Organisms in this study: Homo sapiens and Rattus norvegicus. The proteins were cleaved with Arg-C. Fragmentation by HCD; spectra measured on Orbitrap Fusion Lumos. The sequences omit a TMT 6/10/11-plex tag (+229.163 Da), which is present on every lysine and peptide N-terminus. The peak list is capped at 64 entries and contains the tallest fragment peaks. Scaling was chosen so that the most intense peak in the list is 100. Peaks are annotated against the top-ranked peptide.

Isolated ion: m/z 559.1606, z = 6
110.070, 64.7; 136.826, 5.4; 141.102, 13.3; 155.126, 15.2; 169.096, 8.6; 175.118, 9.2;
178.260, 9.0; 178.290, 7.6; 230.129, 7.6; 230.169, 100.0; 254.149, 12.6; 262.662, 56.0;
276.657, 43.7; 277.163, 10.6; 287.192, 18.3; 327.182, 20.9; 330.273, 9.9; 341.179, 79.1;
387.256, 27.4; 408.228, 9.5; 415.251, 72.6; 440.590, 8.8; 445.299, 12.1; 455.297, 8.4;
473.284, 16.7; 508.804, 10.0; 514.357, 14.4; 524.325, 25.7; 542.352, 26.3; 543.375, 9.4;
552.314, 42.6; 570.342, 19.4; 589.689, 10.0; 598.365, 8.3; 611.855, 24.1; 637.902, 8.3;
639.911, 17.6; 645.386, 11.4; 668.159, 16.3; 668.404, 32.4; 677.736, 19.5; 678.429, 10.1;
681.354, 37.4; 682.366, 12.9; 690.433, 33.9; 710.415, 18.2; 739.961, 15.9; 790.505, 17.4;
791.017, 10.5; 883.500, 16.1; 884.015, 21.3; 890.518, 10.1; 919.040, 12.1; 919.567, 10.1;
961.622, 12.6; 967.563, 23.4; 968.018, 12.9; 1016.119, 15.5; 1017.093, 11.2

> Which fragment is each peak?
175.118 [y1 +R]; 639.911 [y8(2+)]; 690.433 [y9(2+) +T]; 739.961 [y10(2+) +V]; 570.342 [y12(3+) +ET]; 919.040 [y14(2+) +AG]; 967.563 [y15(2+) +P]; 645.386 [y15(3+)]; 677.736 [y16(3+) +P]; 890.518 [y20(3+)]; 287.192 [b1 +G]; 415.251 [b2 +Q]; 552.314 [b3 +H]; 276.657 [b3(2+)]; 681.354 [b4 +E]; 341.179 [b4(2+)]; 611.855 [b7(2+) +PSK]; 440.590 [b8(3+) +P]; 387.256 [a2]; 141.102 [internal PA-CO]; 169.096 [internal PA]; 445.299 [internal SK]; 542.352 [internal PSK]; 110.070 [immonium H]; 230.169 [intact tag]

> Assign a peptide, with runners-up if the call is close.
{"GQHEPSKPPPAGETVTGGFGAKKR": "very high, 99%"}

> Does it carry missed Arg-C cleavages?
Zero missed sites.

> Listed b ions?
b1, b2, b3, b4, b7 and b8.

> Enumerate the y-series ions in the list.
y1, y8, y9, y10, y12, y14, y15, y16 and y20.

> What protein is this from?
Coiled-coil domain-containing protein 86 (CCDC86, Q9H6F5, Homo sapiens), residues 191 to 214.